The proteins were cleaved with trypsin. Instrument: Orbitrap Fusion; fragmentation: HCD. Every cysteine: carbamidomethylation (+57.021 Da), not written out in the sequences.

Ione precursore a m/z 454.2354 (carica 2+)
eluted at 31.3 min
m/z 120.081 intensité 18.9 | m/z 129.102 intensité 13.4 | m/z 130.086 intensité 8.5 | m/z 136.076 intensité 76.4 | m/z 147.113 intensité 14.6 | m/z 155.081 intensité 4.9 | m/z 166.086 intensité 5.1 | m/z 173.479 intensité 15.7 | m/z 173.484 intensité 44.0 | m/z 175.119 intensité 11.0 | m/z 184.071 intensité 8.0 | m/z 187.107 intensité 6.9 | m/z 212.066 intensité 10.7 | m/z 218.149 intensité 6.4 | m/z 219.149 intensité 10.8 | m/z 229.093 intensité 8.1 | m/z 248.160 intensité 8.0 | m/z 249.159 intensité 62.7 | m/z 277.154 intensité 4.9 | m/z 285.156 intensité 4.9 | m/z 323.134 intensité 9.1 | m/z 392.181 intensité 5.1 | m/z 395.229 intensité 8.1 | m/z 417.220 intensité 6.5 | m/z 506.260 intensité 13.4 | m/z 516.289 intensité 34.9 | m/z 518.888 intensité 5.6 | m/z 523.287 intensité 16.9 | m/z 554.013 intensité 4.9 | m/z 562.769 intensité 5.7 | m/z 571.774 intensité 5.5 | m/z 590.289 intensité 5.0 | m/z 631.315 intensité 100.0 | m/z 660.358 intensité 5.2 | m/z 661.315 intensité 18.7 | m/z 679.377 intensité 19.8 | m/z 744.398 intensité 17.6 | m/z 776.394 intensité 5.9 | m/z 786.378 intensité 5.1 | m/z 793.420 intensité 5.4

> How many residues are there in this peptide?
8 residues in total.

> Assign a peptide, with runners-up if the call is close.
NNGVQFTK
Est. probability: 99%

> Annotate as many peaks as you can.
679.377 y6 | 120.081 imm. F | 523.287 y4 | 147.113 y1 | 129.102 y1-H2O | 506.260 y4-NH3 | 212.066 b2-NH3 | 130.086 y1-NH3 | 229.093 b2 | 395.229 y3 | 248.160 y2 | 776.394 y7-NH3 | 793.420 y7 | 285.156 internal-GVQ